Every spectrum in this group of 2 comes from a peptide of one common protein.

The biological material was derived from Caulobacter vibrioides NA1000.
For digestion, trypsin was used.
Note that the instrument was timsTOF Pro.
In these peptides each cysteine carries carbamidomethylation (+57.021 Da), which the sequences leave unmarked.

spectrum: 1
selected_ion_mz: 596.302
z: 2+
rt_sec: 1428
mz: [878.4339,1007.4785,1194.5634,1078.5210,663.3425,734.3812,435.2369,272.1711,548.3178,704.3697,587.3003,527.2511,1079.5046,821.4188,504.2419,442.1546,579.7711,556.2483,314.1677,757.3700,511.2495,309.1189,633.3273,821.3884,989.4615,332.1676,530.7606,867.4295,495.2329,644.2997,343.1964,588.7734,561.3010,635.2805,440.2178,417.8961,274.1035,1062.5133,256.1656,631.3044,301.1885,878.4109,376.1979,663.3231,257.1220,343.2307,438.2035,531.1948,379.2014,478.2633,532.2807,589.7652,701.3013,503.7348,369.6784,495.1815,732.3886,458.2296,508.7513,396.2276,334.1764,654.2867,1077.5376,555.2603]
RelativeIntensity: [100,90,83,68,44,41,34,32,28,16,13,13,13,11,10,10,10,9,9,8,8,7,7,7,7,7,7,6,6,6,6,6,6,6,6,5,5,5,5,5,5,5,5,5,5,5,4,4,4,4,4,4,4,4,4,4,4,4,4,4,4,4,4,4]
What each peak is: 272.1711 [y2]; 435.2369 [y3]; 548.3178 [y4]; 663.3425 [y5]; 734.3812 [y6]; 821.4188 [y7]; 878.4339 [y8]; 1007.4785 [y9]; 504.2419 [y9^2+]; 1078.5210 [y10]; 314.1677 [b3]; 458.2296 [b5]; 757.3700 [b8]; 989.4615 [y9-H2O]; 495.2329 [y9-H2O^2+]; 530.7606 [y10-H2O^2+]; 440.2178 [b5-H2O]; 511.2495 [b6-H2O]; 587.3003 [prec-H2O^2+]; 274.1035 [internal EGS]
Plausible peptides: {"IAEGSADIYPR": "very high"}

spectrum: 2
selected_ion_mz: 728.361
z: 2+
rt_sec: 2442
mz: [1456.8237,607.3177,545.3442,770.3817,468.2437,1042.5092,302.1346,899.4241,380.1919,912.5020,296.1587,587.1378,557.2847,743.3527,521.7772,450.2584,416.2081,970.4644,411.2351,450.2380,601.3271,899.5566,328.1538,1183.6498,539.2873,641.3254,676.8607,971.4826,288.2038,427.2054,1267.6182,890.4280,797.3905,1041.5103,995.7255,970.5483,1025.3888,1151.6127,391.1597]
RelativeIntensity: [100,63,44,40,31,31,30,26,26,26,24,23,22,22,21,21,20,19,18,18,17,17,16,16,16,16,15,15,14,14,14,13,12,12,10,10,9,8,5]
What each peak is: 288.2038 [y2]; 607.3177 [y5]; 770.3817 [y6]; 899.4241 [y7]; 970.4644 [y8]; 1041.5103 [y9]; 302.1346 [b3]; 557.2847 [b6]; 468.2437 [b5-H2O]; 539.2873 [b6-H2O]
Plausible peptides: {"ATELAAEYGFDLR": "very high"}

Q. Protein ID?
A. 3'(2'),5'-bisphosphate nucleotidase CysQ (cysQ, A0A0H3CCK9).

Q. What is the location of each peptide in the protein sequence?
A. ATELAAEYGFDLR (179-191), IAEGSADIYPR (203-213).

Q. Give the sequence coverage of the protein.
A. 9% of the sequence (24 out of 265 residues).